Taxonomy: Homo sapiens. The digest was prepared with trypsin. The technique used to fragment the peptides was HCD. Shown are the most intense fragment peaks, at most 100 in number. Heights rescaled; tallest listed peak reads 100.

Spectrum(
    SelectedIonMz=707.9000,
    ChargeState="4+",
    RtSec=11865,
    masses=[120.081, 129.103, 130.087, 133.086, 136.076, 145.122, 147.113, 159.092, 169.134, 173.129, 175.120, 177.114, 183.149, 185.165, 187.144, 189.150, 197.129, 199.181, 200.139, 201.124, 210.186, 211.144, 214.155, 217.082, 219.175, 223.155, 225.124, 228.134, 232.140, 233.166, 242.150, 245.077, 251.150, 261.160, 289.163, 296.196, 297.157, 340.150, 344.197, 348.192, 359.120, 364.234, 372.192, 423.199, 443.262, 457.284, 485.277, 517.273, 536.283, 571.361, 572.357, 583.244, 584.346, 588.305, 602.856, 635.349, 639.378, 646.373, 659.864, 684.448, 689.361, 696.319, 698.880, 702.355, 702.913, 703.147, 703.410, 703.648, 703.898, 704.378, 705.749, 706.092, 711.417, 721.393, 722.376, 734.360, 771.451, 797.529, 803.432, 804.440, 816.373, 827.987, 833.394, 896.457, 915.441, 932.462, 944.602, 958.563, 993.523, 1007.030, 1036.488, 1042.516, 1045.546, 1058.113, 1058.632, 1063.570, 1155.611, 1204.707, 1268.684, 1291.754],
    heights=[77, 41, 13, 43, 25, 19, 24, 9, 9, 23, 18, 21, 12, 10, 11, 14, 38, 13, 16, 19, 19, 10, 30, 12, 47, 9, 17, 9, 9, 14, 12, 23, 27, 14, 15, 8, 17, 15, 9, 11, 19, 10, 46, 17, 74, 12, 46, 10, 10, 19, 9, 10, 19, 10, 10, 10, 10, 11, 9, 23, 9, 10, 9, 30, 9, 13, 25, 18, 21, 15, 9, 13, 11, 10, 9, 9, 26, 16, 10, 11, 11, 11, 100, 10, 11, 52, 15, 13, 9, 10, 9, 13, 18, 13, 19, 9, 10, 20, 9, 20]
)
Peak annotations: 147.113 y1 | 443.262 y4 | 571.361 y5 | 684.448 y6 | 797.529 y7 | 944.602 y8 | 1204.707 y10 | 602.856 y10(2+) | 1291.754 y11 | 646.373 y11(2+) | 702.913 y12(2+) | 771.451 y13(2+) | 827.987 y14(2+) | 1058.113 y18(2+) | 705.749 y18(3+) | 242.150 b2 | 129.103 y1-18 | 130.087 y1-17 | 225.124 b2-17 | 340.150 b3-17 | 583.244 b5-17 | 696.319 b6-17 | 1042.516 b9-18 | 1155.611 b10-18 | 1268.684 b11-18 | 803.432 b14-18(2+) | 1007.030 b17-18(2+) | 1063.570 b18-18(2+) | 214.155 a2 | 703.147 parent-18(4+) | 297.157 int. PAQ | 348.192 int. SLF | 359.120 int. DEN | 364.234 int. LIH | 120.081 imm F | 136.076 imm Y | 703.410 y12(2+)+i
Likeliest peptide: QLDENISLFLIHLSPYFLLKPAQK picked at isotope +1 0.90
Mods: none; Formula: C135H211N31O35; Theoretical neutral mass: 2826.5684 Da; Explained intensity: 38%; Backbone bonds with an ion: 13 of 23; Taxon: Homo sapiens